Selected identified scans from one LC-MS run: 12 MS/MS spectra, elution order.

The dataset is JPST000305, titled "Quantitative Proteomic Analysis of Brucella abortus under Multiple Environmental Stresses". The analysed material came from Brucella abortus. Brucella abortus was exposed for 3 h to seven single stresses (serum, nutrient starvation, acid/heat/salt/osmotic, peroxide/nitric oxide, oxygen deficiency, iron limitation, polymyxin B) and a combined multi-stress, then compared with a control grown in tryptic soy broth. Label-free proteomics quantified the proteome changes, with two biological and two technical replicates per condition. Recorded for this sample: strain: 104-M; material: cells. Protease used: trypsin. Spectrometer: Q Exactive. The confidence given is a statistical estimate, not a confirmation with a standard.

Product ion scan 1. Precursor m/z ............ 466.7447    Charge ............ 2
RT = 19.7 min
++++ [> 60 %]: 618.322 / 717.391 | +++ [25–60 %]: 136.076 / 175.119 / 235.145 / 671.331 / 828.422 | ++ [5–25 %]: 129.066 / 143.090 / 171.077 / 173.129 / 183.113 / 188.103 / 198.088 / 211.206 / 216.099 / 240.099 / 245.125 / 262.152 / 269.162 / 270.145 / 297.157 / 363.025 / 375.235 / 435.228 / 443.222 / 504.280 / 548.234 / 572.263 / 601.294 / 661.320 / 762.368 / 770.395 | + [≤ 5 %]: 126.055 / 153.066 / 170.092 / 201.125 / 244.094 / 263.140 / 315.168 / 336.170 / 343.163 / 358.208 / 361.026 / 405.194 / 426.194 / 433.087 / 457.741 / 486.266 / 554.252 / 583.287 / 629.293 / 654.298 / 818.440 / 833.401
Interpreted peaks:
  175.119 y1 +R
  262.152 y2 +S
  375.235 y3 +L
  504.280 y4 +E
  618.322 y5 +N
  717.391 y6 +V
  818.440 y7 +T
  216.099 b2 +NT
  315.168 b3 +V
  245.125 y2-NH3
  358.208 y3-NH3
  486.266 y4-H2O
  601.294 y5-NH3
  198.088 b2-H2O
  297.157 b3-H2O
  188.103 a2
  457.741 p-H2O(2+)
  173.129 int TV-CO
  183.113 int TV-H2O
  201.125 int TV
  244.094 int NE
  343.163 int VNE
Best hit: NTVNELSR (99%)
Modified residues: none
Apparently also in the isolation window: YVVEHMR, 2+, precursor 467.24. Ions: b2 263.140, y3 443.222, y4 572.263, y5 671.331, y6 770.395

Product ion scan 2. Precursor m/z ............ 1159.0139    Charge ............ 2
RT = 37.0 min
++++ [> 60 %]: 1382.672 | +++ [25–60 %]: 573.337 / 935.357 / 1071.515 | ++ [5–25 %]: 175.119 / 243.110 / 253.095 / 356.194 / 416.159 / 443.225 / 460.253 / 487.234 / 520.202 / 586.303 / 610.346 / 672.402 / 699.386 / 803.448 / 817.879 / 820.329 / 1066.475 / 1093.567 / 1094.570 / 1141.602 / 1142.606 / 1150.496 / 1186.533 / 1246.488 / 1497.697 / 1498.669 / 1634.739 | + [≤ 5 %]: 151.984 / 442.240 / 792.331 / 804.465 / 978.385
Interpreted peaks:
  175.119 y1 +R
  610.346 y5
  1071.515 y10
  1186.533 y11 +D
  1382.672 y13 +PV
  1497.697 y14 +D
  1634.739 y15 +H
  817.879 y15(2+)
  520.202 b5
  820.329 b7 +YH
  935.357 b8 +D
  1246.488 b11 +PVD
  978.385 b18-NH3(2+)
  792.331 a7
  1150.496 p-NH3(2+)
  253.095 int HD
  416.159 int YHD
Best hit: ADDFAYHDPVDGSTSEHQGIR (90%)
Modified residues: none

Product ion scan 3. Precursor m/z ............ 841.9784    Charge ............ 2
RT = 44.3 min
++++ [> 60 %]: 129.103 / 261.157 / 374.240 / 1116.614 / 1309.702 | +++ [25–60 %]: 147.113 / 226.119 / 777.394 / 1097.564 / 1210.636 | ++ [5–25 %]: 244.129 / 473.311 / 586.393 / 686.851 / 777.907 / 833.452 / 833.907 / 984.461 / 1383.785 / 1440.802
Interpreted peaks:
  147.113 y1 +K
  261.157 y2 +N
  374.240 y3 +I
  473.311 y4 +V
  586.393 y5 +L
  1116.614 y10
  1383.785 y13 +PGI
  1440.802 y14 +G
  984.461 b10
  1097.564 b11 +I
  1210.636 b12 +L
  1309.702 b13 +V
  129.103 y1-H2O
  244.129 y2-NH3
  226.119 b2-NH3
  833.452 p-NH3(2+)
Best hit: KNGPGISQSDILVINK (99%)
Modified residues: none

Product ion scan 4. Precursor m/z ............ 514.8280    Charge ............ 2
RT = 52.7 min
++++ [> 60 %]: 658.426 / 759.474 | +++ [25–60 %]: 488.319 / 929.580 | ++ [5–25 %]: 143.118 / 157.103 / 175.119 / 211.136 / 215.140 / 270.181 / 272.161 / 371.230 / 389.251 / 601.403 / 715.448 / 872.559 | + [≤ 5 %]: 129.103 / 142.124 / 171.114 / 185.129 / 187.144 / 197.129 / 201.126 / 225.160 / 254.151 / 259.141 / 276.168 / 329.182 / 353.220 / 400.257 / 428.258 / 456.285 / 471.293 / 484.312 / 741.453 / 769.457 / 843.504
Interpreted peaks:
  175.119 y1 +R
  276.168 y2 +T
  389.251 y3 +L
  488.319 y4 +V
  601.403 y5 +I
  658.426 y6 +G
  759.474 y7 +T
  872.559 y8 +I
  929.580 y9 +G
  270.181 b3 +VGI
  371.230 b4 +T
  259.141 y2-NH3
  471.293 y4-NH3
  456.285 y9-H2O(2+)
  353.220 b4-H2O
  129.103 a2
  143.118 int GI-CO
  171.114 int GI
  187.144 int IT-CO
  197.129 int IT-H2O
  215.140 int IT
  254.151 int GIT-H2O
  272.161 int GIT
  329.182 int GITG
Best hit: VGITGIVLTR (99%)
Modified residues: none

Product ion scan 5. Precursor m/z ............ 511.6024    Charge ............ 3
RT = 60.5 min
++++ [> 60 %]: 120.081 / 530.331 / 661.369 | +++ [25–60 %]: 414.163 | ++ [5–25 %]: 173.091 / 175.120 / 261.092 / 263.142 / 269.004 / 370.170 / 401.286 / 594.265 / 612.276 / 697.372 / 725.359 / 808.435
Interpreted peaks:
  175.120 y1 +R
  401.286 y3 +IL
  530.331 y4 +E
  661.369 y5 +M
  808.435 y6 +F
  612.276 b7
  725.359 b8 +L
  594.265 b7-H2O
  261.092 int ME
  120.081 imm. F
Best hit: AASHSTGLFMEILR (90%)
Modified residues: none

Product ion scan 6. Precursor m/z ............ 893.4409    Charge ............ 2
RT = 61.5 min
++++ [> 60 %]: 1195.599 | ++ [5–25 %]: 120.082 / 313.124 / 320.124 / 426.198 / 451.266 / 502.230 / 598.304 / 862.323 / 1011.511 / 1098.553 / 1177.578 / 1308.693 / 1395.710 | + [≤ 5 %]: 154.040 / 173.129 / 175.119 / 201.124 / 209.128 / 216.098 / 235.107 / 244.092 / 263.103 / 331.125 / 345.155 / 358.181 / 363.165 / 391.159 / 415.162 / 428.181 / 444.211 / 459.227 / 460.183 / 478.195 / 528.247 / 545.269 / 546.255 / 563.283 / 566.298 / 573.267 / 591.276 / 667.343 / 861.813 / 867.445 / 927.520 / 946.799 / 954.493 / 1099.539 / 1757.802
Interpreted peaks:
  175.119 y1 +R
  451.266 y3 +YI
  566.298 y4 +D
  667.343 y5 +T
  867.445 y7 +SL
  954.493 y8 +S
  1011.511 y9 +G
  1098.553 y10 +S
  1195.599 y11 +P
  598.304 y11(2+)
  1308.693 y12 +L
  1395.710 y13 +S
  263.103 b2 +FD
  320.124 b3 +G
  391.159 b4 +A
  478.195 b5 +S
  591.276 b6 +L
  1177.578 y11-H2O
  460.183 b5-H2O
  573.267 b6-H2O
  235.107 a2
  363.165 a4
  563.283 a6
  173.129 int SL-CO
  201.124 int SL
  216.098 int GAS
  244.092 int DGA
  331.125 int DGAS
  120.082 imm. F
Best hit: FDGASLPSGSSLTDYIR (99%)
Modified residues: none

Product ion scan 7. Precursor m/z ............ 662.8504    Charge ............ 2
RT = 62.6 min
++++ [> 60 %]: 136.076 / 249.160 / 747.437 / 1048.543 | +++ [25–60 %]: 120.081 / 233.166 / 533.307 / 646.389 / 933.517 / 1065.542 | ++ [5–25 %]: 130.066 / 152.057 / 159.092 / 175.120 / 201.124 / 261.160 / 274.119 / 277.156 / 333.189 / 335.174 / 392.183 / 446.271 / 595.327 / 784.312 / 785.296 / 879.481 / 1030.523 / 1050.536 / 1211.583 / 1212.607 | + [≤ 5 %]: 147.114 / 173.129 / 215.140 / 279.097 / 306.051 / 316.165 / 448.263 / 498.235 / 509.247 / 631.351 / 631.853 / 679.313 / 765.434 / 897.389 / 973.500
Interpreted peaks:
  175.120 y1 +R
  333.189 y3 +AS
  446.271 y4 +L
  533.307 y5 +S
  646.389 y6 +I
  747.437 y7 +T
  933.517 y8 +W
  1048.543 y9 +D
  277.156 b2 +LY
  392.183 b3 +D
  679.313 b5 +WT
  316.165 y3-NH3
  1030.523 y9-H2O
  249.160 a2
  173.129 int IS-CO
  201.124 int IS
  215.140 int TI
  279.097 int YD
  136.076 imm. Y
  159.092 imm. W
Best hit: LYDWTISLASR (99%)
Modified residues: none
Apparently also in the isolation window: FIGENGIFIGMK, 2+, precursor 663.35. Ions: y1 147.114, b2 261.160, y3 335.174, y4 448.263, y5 595.327, y7 765.434, y8 879.481, y10 1065.542

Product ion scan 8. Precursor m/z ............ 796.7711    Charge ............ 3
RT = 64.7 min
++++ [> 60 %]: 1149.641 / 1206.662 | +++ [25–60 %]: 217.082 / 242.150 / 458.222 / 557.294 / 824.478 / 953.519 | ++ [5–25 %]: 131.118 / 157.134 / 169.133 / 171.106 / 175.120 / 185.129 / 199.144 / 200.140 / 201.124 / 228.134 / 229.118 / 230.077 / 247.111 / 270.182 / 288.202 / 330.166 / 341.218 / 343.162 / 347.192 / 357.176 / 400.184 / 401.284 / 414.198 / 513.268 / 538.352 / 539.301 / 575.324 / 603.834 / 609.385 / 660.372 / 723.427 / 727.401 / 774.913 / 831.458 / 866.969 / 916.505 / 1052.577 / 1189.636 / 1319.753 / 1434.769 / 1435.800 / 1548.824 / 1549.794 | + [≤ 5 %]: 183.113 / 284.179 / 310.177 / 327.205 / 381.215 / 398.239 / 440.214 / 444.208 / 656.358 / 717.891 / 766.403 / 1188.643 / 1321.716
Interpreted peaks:
  175.120 y1 +R
  288.202 y2 +L
  401.284 y3 +L
  538.352 y4 +H
  609.385 y5 +A
  723.427 y6 +N
  824.478 y7 +T
  953.519 y8 +E
  1052.577 y9 +V
  1149.641 y10 +P
  575.324 y10(2+)
  1206.662 y11 +G
  603.834 y11(2+)
  1319.753 y12 +L
  660.372 y12(2+)
  1434.769 y13 +D
  717.891 y13(2+)
  1548.824 y14 +N
  774.913 y14(2+)
  831.458 y15(2+) +I
  866.969 y16(2+) +A
  916.505 y17(2+) +V
  217.082 b2 +TD
  330.166 b3 +I
  458.222 b4 +Q
  557.294 b5 +V
  656.358 b6 +V
  727.401 b7 +A
  1435.800 b14
  1188.643 y11-H2O
  1189.636 y11-NH3
  766.403 y14-NH3(2+)
  440.214 b4-H2O
  157.134 int AI-CO
  185.129 int AI
  199.144 int VV
  200.140 int QV-CO
  201.124 int DI-CO
  228.134 int QV
  229.118 int DI
  230.077 int ND
  242.150 int IQ
  270.182 int VVA
  327.205 int QVV
  341.218 int IQV
  343.162 int IND
  357.176 int DIQ
  398.239 int QVVA
  400.184 int NDLG
  414.198 int AIND
  444.208 int VETN
Best hit: TDIQVVAINDLGPVETNAHLLR (99%)
Modified residues: none

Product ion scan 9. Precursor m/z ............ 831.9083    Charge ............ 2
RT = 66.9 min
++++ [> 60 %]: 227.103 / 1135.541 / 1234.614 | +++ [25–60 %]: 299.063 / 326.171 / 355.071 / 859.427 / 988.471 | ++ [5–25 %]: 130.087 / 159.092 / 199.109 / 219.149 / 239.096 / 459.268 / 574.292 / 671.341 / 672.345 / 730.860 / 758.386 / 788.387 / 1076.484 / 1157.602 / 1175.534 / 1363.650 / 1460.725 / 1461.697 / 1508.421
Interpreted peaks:
  758.386 y6
  859.427 y7 +T
  988.471 y8 +E
  1135.541 y9 +F
  1234.614 y10 +V
  1363.650 y11 +E
  1460.725 y12 +P
  730.860 y12(2+)
  199.109 int TP
  227.103 int PE
  326.171 int PEV
Best hit: TTPEVFETFSTFTR (99%)
Modified residues: none

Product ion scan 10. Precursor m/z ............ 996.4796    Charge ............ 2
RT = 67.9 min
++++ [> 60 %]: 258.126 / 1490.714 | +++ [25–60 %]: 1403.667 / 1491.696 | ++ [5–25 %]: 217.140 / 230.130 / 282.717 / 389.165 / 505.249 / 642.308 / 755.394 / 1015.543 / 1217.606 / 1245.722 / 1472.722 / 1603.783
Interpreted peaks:
  505.249 y4
  642.308 y5 +H
  755.394 y6 +L
  1015.543 y8 +FL
  1217.606 y10 +SD
  1403.667 y12 +GE
  1490.714 y13 +S
  1603.783 y14 +I
  258.126 b2 +AW
  389.165 b3 +M
  230.130 a2
Best hit: AWMISGESDFLLHC(cam)VAR (99%)
Modified residues: carbamidomethylation on C14

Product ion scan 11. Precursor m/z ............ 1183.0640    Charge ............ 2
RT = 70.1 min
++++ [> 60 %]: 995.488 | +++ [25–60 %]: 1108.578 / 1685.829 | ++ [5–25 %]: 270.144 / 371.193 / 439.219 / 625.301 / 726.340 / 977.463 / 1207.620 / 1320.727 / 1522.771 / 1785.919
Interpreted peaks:
  439.219 y3 +YEK
  625.301 y4 +W
  726.340 y5 +T
  995.488 y8 +PTA
  1108.578 y9 +L
  1207.620 y10 +V
  1320.727 y11 +I
  1522.771 y13 +SD
  1685.829 y14 +Y
  977.463 y8-H2O
  270.144 int PTA
  371.193 int PTAT
Best hit: MSTTC(cam)VYSDIVLPTATWYEK (90%)
Modified residues: carbamidomethylation on C5

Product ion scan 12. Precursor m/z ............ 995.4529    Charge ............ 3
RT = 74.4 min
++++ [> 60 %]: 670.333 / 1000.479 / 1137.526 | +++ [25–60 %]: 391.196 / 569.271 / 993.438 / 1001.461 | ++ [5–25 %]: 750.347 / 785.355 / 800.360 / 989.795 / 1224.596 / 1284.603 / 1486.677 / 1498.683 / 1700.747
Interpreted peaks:
  391.196 y3 +SER
  800.360 y6 +FFD
  1000.479 y8 +SL
  1137.526 y9 +H
  569.271 y9(2+)
  1284.603 y10 +F
  1486.677 y12 +AM
  670.333 b6
  1498.683 b14
  785.355 b15(2+) +A
  1700.747 b16 +M
Best hit: VMRPGEPPTMDSAEAMFHSLFFDSER (90%)
Modified residues: none